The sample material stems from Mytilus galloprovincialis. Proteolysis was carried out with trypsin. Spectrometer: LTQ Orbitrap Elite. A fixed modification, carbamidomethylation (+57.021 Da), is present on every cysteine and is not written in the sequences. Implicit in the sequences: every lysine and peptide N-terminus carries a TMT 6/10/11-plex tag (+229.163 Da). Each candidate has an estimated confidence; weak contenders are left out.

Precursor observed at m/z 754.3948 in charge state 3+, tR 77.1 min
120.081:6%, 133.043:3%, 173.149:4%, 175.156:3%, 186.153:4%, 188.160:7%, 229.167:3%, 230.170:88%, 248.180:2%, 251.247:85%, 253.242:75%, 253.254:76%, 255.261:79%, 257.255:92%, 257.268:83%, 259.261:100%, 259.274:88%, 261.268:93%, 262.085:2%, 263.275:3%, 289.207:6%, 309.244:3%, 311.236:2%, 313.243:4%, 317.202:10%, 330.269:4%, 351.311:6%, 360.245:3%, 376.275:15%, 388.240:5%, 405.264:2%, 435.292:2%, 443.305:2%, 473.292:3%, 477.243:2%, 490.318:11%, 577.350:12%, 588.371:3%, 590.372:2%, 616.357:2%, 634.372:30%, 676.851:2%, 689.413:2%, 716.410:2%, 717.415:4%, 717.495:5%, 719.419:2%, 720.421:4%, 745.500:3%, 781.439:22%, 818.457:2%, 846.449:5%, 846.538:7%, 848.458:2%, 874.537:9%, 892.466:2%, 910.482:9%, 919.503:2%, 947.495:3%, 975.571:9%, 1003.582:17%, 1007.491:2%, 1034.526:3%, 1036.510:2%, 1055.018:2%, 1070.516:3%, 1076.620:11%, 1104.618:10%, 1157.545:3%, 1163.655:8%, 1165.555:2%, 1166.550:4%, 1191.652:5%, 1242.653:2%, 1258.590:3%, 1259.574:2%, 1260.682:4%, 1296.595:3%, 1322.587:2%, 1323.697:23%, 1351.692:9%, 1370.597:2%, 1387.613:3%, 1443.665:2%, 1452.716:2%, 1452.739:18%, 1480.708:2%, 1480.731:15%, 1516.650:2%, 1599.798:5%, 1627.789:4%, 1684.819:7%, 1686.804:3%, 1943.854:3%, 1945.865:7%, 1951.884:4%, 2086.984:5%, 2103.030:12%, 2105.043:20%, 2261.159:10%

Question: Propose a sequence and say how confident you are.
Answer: SAKEETSCEFGSNK
Estimated confidence: 0.99
Competing matches: none in contention

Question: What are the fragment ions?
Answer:
* 120.08 = immonium F
* 133.04 = immonium C(cam)
* 230.17 = intact tag
* 289.21 = a1
* 317.20 = b1
* 360.25 = a2
* 376.28 = y1
* 388.24 = b2
* 473.29 = y2-NH3
* 490.32 = y2
* 577.35 = y3
* 616.36 = y4-H2O
* 634.37 = y4
* 717.50 = a3
* 745.50 = b3
* 781.44 = y5
* 846.54 = a4
* 874.54 = b4
* 892.47 = y6-H2O
* 910.48 = y6
* 1003.58 = b5
* 1070.52 = y7
* 1104.62 = b6
* 1157.55 = y8
* 1191.65 = b7
* 1258.59 = y9
* 1323.70 = a8
* 1351.69 = b8
* 1370.60 = y10-NH3
* 1452.74 = a9
* 1480.73 = b9
* 1599.80 = a10
* 1627.79 = b10
* 1684.82 = b11
* 2261.16 = parent

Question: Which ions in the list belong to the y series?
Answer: y1, y2, y3, y4, y5, y6, y7, y8 and y9.

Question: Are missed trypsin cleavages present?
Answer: 1, after K3.

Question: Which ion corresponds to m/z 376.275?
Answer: Ion: y1. m/z: 376.275. Corresponds to the last residue (K), charge 1+.